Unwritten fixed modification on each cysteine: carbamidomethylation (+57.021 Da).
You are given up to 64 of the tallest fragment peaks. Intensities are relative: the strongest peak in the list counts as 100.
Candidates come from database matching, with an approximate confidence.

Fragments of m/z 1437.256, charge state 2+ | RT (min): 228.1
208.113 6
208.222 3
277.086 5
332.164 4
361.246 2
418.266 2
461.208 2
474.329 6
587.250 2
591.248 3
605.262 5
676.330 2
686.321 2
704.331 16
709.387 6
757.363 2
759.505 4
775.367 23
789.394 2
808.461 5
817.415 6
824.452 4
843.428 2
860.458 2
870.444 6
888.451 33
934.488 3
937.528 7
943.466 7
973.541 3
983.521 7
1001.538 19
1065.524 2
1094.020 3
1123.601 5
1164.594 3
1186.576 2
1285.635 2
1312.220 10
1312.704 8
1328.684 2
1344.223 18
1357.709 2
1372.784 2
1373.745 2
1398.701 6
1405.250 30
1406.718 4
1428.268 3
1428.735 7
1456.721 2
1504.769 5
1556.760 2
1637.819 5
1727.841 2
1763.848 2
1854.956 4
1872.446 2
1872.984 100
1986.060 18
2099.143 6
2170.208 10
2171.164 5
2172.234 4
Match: AIM(+15.99)ESGVALLPGTIFSFSEVVYQTVAK, confident
Elemental formula: C132H209N29O40S
Intensity explained: 71%
Bonds covered: 13 of 26
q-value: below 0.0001
Protein: Carboxylic ester hydrolase (Ces2g, E9PV38)
Protein positions: 251-277
Protein's organism: Mus musculus
Peak identities:
418.27  y4
709.39  y6
808.46  y7
1123.60  y10
1357.71  y12
1504.77  y13
1872.98  y17
1986.06  y18
2099.14  y19
2170.21  y20
332.16  b3
461.21  b4
605.26  b6
704.33  b7
775.37  b8
888.45  b9
1001.54  b10
1854.96  y17-18
587.25  b6-18
686.32  b7-18
757.36  b8-18
824.45  b9-64
870.44  b9-18
983.52  b10-18
676.33  a7
860.46  a9
973.54  a10
1405.25  p-64(2+)
1428.27  p-18(2+)
1428.74  p-17(2+)
277.09  internal M(+15.99)E

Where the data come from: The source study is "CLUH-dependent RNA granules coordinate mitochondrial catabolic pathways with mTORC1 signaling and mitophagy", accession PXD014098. Species sampled: Mus musculus. Sample details: material: primary hepatocytes; genotype: liver-specific Cluh knockout. Enzymatic digestion was performed using trypsin. MS/MS on Q Exactive, fragmentation by HCD.